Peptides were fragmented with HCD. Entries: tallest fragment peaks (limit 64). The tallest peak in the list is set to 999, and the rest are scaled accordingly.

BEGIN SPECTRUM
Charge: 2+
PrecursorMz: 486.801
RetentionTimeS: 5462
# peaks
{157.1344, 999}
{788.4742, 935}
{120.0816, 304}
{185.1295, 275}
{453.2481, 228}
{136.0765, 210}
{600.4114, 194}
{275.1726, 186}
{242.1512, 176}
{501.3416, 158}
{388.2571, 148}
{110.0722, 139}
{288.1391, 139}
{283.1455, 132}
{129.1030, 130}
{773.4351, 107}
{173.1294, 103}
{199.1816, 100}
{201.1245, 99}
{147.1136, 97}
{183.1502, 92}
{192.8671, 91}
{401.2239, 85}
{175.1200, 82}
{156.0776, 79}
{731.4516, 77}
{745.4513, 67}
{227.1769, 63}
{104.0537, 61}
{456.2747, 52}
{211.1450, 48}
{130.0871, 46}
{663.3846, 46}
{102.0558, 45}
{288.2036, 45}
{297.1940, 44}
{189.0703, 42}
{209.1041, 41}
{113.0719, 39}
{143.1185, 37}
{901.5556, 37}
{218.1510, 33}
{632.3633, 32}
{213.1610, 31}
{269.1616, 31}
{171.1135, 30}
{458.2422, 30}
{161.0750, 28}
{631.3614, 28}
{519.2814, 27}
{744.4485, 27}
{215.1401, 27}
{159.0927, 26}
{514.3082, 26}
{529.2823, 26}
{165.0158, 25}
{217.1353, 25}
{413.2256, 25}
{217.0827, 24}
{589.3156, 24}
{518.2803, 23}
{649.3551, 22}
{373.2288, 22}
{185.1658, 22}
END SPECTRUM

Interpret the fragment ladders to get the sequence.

In neutral form, the 2+ precursor at m/z 486.801 has a mass of 971.587 Da.

With water plus a proton (19.018) as the starting point, the y ladder from the C-terminus reads:
y1 147.1136: +128.0958 = K
y2 218.1510: +71.0374 = A
y3 275.1726: +57.0216 = G
y4 388.2571: +113.0845 = L/I
y5 501.3416: +113.0845 = L/I
y6 600.4114: +99.0698 = V
y7 731.4516: +131.0402 = M
y8 788.4742: +57.0226 = G
y9 901.5556: +113.0814 = L/I
Difference between MH+ and the last y ion: 71.04 = A

The b series is read from the N-terminus and starts from a proton (1.007):
b2 185.1295: +184.1222 = a mass that would fit A + L/I
b3 242.1512: +57.0217 = G

The sequence assigned to this spectrum is ALGMVLLGAK, and its computed mass is 971.584 Da. The masses do not tell L from I, so that choice is not read from the ladders.

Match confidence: high, 99%
Annotation:
147.11 → y1
218.15 → y2
275.17 → y3
388.26 → y4
501.34 → y5
600.41 → y6
731.45 → y7
788.47 → y8
901.56 → y9
185.13 → b2
242.15 → b3
129.10 → y1-H2O
130.09 → y1-NH3
201.12 → y2-NH3
157.13 → a2
143.12 → internal LG-CO
161.08 → internal GM-CO
171.11 → internal LG
185.17 → internal VL-CO
189.07 → internal GM
199.18 → internal LL-CO
213.16 → internal VL
227.18 → internal LL
288.14 → internal GMV
401.22 → internal LGMV
104.05 → imm. M